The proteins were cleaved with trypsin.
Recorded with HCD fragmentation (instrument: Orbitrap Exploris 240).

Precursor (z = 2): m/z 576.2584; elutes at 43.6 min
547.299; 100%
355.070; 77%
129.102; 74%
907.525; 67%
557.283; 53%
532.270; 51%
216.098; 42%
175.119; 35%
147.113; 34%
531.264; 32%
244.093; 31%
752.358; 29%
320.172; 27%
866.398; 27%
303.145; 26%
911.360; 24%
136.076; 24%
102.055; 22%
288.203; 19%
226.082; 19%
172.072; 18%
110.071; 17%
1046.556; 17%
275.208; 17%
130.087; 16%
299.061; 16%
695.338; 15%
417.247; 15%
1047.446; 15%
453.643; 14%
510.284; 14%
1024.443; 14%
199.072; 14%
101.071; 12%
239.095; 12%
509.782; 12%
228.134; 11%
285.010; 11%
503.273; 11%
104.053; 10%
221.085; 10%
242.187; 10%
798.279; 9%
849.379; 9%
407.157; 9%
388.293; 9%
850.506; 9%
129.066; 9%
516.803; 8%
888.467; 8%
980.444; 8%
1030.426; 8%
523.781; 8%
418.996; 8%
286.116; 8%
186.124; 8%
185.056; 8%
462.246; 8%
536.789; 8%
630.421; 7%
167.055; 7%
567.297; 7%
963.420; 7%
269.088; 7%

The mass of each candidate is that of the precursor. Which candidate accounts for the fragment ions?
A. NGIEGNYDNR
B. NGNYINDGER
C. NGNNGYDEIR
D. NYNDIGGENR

The answer is NGNNGYDEIR, option C.

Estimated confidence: 99%
Peak assignments:
m/z 102.055: imm E
m/z 136.076: imm Y
m/z 172.072: b2
m/z 175.119: y1
m/z 269.088: b3-NH3
m/z 286.116: b3
m/z 288.203: y2
m/z 417.247: y3
m/z 532.270: y4
m/z 695.338: y5
m/z 752.358: y6
m/z 849.379: y7-NH3
m/z 866.398: y7
m/z 963.420: y8-NH3
m/z 980.444: y8